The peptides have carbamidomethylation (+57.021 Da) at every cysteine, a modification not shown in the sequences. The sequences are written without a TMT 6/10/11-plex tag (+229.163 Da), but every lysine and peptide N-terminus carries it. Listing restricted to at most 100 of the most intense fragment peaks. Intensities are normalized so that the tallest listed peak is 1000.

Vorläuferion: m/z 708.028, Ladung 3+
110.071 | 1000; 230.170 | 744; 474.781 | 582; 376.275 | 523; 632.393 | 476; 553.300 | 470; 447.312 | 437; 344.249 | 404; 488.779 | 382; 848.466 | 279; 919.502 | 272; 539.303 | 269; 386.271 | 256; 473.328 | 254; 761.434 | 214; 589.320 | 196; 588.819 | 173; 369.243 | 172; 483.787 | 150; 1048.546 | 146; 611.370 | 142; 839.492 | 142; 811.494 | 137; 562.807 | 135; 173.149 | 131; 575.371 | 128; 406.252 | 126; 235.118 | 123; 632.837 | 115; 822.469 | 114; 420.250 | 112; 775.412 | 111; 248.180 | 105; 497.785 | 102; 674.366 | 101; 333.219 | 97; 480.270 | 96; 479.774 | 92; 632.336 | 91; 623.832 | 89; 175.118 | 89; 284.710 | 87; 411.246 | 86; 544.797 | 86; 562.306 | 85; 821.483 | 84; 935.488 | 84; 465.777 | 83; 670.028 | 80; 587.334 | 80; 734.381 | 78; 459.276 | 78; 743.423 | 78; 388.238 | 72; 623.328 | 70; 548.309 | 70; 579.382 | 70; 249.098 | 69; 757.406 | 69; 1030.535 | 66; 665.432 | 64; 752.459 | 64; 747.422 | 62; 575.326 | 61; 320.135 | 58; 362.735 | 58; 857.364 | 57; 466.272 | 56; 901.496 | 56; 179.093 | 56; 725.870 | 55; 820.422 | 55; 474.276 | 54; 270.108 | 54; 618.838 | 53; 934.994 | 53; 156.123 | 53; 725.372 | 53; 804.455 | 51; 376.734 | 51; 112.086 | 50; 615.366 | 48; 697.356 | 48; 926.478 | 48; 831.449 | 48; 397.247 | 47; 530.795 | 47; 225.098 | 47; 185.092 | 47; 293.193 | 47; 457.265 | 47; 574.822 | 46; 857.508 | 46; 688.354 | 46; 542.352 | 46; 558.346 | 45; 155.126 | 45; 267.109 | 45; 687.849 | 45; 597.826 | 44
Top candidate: RPLS(ph)SSHEASEGQAK (85%) or RPLSS(ph)SHEASEGQAK (10%)
These differ only in where the modification sits.
Modifications: phosphorylation on S4
Molecular formula: C80[13C]8H147N24[15N]2O32P
Calculated monoisotopic mass: 2121.0621 Da
From protein: Phosphatase and actin regulator 4 (PHACTR4, Q8IZ21)
Protein positions: 173-187
Taxon: Homo sapiens
Measured neutral mass: 2121.062 Da
Residues the ladder does not order: P2-H7
What each peak is, taking the likeliest candidate: immonium H = 110.071, immonium R-NH3 = 112.086, int(SH) = 225.098, intact tag = 230.170, int(HE-H2O) = 249.098, int(HE) = 267.109, b4-H3PO4^2 = 333.219, y1 = 376.275, b5-H3PO4^2 = 376.734, b1 = 386.271, b6-H3PO4^2 = 420.250, y2 = 447.312, b7-H3PO4^2 = 488.779, b8-H3PO4^2 = 553.300, y3-NH3 = 558.346, y3 = 575.371, b3-NH3 = 579.382, b9-H3PO4^2 = 588.819, b9-H3PO4^2 13C = 589.320, y4-NH3 = 615.366, b10-H3PO4^2 = 632.336, y4 = 632.393, b10-H3PO4^2 13C = 632.837, b4-H3PO4 = 665.432, b12-H3PO4^2 = 725.372, b12-H3PO4^2 13C = 725.870, y5-H2O = 743.423, b5-H3PO4 = 752.459, y5 = 761.434, b6-H3PO4 = 839.492, y6 = 848.466, y7-H2O = 901.496, y7 = 919.502, y8-H2O = 1030.535, y8 = 1048.546

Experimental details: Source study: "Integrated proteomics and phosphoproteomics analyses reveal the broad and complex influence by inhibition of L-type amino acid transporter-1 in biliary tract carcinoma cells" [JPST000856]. The sample originates from Homo sapiens. Experimental condition: strain: HuCCT1; material: biliary tract cancer cells; extract: IMAC phosphopeptide enrichment. The proteins had been digested by trypsin. What were the spectra measured on? Q Exactive.